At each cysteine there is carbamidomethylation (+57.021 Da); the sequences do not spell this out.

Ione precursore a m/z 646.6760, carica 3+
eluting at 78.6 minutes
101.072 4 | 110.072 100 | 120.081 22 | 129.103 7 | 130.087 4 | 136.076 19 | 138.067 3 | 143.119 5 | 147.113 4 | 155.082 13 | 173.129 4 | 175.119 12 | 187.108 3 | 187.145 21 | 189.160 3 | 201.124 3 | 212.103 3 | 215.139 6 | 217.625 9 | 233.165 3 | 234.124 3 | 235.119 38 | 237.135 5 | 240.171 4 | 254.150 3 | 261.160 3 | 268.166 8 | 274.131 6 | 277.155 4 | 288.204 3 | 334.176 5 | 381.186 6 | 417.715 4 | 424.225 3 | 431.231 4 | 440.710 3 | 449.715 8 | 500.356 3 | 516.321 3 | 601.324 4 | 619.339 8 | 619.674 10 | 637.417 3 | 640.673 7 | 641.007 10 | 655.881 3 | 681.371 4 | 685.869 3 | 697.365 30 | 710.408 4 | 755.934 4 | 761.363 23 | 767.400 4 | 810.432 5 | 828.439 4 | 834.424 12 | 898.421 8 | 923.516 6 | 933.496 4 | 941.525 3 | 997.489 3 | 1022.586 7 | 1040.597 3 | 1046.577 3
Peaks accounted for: y(1)+ 175.119 | y(6)+ 761.363 | y(6)++ 381.186 | y(7)+ 898.421 | y(7)++ 449.715 | y(8)+ 997.489 | y(11)++ 685.869 | y(12)++ 767.400 | b(2)+ 235.119 | b(6)+ 681.371 | b(7)+ 828.439 | b(8)+ 941.525 | b(9)+ 1040.597 | y(6)-CH4SO+ 697.365 | y(7)-CH4SO+ 834.424 | y(7)-CH4SO++ 417.715 | y(7)-H2O++ 440.710 | y(8)-CH4SO+ 933.496 | y(9)-CH4SO+ 1046.577 | b(3)-H2O+ 274.131 | b(7)-H2O+ 810.432 | b(8)-H2O+ 923.516 | b(9)-H2O+ 1022.586 | p-H2O+++ 640.673 | int PG 155.082 | int PN 212.103 | int LF-CO 233.165 | int VH 237.135 | int LF 261.160 | int PGI 268.166 | int IY 277.155 | int GIY 334.176 | int YLF 424.225 | int PGIY 431.231 | imm(H) 110.072 | imm(F) 120.081 | imm(Y) 136.076 | p-H2O+++ isotope 641.007
Rank 1: HPGIYLFLVHPNEM(+15.99)VR
Chance of being right: 0.99
PTMs: oxidation on M14
Formula: C90H136N24O22S
Calculated mass: 1936.9982 Da
Mass error: +4.1 ppm
Share of listed intensity explained: 76%
Organism: Homo sapiens
Observed mass: 1937.006 Da
Residues the ladder does not order: H1-P2, G3-I4, P11-V15

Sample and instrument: Biological source: Homo sapiens. Conditions of this sample: strain: U2OS; material: cells; treatment: MG132 (proteasome inhibitor); dose: 10 µM; time: 4 h; medium: DMEM with 10% fetal bovine serum; extract: diGly (K-ε-GG) antibody enrichment; fraction: pool P2. Enzyme used for proteolysis: trypsin. The measurements used Q Exactive as the mass spectrometer and HCD for fragmentation.